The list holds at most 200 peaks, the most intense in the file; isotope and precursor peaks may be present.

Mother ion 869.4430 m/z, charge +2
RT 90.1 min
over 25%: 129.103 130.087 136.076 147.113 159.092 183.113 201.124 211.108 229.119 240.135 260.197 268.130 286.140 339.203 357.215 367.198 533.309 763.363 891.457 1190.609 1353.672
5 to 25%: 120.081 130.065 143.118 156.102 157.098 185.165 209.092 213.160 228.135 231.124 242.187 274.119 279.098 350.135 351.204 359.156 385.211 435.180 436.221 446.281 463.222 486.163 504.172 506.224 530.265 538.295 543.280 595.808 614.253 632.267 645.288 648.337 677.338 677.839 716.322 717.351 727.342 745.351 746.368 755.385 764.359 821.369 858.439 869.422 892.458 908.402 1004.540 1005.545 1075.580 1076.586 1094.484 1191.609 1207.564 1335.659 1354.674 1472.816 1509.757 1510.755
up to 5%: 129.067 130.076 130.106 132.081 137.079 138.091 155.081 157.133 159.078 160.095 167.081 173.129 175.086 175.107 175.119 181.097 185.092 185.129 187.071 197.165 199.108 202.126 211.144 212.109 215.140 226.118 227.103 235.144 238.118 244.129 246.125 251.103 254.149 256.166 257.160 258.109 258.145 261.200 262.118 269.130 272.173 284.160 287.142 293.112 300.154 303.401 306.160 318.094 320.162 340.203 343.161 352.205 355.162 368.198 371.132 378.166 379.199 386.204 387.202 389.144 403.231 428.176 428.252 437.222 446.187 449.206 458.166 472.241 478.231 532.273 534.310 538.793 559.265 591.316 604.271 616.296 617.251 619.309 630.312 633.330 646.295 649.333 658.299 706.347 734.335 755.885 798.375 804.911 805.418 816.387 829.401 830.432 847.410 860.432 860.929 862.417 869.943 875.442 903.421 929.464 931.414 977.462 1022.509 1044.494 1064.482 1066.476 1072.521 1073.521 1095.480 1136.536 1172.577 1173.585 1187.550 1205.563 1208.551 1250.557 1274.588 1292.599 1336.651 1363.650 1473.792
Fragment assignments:
129.10  y1-H2O
130.09  y1-NH3
136.08  immonium Y
137.08  immonium Y iso1
147.11  y1
157.10  int. VG
157.13  int. AL-CO
159.08  int. DA-CO
159.09  immonium W
160.10  immonium W iso1
185.13  int. AL
187.07  int. DA
201.12  a2
202.13  a2 iso1
211.11  b2-H2O
212.11  b2-H2O iso1
229.12  b2
242.19  y2-H2O
244.13  int. KD
246.13  int. SW-CO
251.10  int. YD-CO
256.17  int. VGV
258.15  a3
260.20  y2
261.20  y2 iso1
268.13  b3-H2O
269.13  b3-H2O iso1
274.12  int. SW
279.10  int. YD
286.14  b3
287.14  b3 iso1
300.15  int. DAL
318.09  int. DDS
320.16  int. GVY
350.14  int. YDA
357.22  a4
359.16  int. KDD
367.20  b4-H2O
368.20  b4-H2O iso1
378.17  int. VYD
385.21  b4
387.20  int. SWL
389.14  int. DSW
428.25  int. DALK
446.19  int. KDDS
446.28  y3
449.21  int. VYDA
463.22  int. YDAL
472.24  int. LKDD
504.17  int. DDSW
530.27  b5-H2O
533.31  y4
534.31  y4 iso1
538.30  y9++
538.79  y9++ iso1
595.81  y10++
645.29  b6-H2O
646.30  b6-H2O iso1
648.34  y5
677.34  y11++
677.84  y11++ iso1
716.32  b7-H2O
734.34  b7
745.35  y6-H2O
755.39  y13++
755.89  y13++ iso1
763.36  y6
804.91  y14++
805.42  y14++ iso1
860.43  precursor-H2O++
860.93  precursor-H2O++ iso1
891.46  y7
892.46  y7 iso1
1004.54  y8
1005.55  y8 iso1
1075.58  y9
1076.59  y9 iso1
1187.55  b11-H2O
1190.61  y10
1191.61  y10 iso1
1205.56  b11
1274.59  b12-H2O
1292.60  b12
1335.66  y11-H2O
1336.65  y11-H2O iso1
1353.67  y11
1354.67  y11 iso1
1509.76  y13
1510.76  y13 iso1
Top candidate: EVGVYDALKDDSWLK [very strong, 99%]
Mass error: +5.4 ppm
Explained intensity: 68%
Bond coverage: 14 of 14
Measured neutral mass: 1736.871 Da

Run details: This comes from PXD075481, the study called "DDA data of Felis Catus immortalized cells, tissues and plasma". The sample was obtained from Felis catus. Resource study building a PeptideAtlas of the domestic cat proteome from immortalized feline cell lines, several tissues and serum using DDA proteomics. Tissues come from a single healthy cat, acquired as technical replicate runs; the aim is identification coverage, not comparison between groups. Sample details: material: brain tissue; health: healthy. Proteolytic enzyme: trypsin. Acquisition details: instrument Q Exactive HF, fragmentation HCD.